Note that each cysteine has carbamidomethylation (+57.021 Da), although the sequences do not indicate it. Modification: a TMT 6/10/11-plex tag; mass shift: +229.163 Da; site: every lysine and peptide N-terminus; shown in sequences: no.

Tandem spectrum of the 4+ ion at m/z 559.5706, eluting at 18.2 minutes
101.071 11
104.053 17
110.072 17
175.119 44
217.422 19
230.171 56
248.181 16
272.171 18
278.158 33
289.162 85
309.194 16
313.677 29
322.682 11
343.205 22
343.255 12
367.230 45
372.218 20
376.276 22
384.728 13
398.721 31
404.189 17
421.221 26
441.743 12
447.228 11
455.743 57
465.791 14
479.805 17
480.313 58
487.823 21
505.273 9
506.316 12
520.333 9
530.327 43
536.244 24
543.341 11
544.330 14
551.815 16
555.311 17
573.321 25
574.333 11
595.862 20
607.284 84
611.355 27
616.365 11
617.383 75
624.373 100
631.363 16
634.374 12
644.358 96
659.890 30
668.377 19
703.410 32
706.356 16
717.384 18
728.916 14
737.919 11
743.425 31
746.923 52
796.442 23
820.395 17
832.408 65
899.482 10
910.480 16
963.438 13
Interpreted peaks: 624.37 (y8++), 644.36 (b4), 617.38 (y4), 230.17 (tag ion), 746.92 (y11++), 703.41 (y10++), 743.43 (b5), 659.89 (y9++), 573.32 (b3), 376.28 (y1), 487.82 (y5++), 595.86 (y7++), 555.31 (precursor-NH3++++), 631.36 (int(GSEK)), 309.19 (y4++), 616.37 (a4), 101.07 (Imm-Q), 543.34 (y6-H2O++), 737.92 (y11-H2O++), 899.48 (b7-H2O), 520.33 (y3)
Plausible peptides:
1) QQSAVSSAGSEKPSGK [secure]
Explained intensity: 38%
Cleavages seen: 11 of 15
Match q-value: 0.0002
Protein: Transcriptional regulator ATRX (Atrx, P70486)
Location: 15-30
Precursor neutral mass: 2234.253 Da

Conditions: Sample source (organism): Rattus norvegicus. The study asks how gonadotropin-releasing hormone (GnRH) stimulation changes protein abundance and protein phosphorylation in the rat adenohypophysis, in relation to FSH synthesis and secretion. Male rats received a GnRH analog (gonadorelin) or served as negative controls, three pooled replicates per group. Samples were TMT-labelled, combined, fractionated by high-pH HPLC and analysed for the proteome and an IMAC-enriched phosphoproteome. Sample details: material: adenohypophysis; multiplexed conditions: negative control and GnRH (gonadorelin) treated. Proteolysis: trypsin. Which instrument and fragmentation? Q Exactive HF and HCD.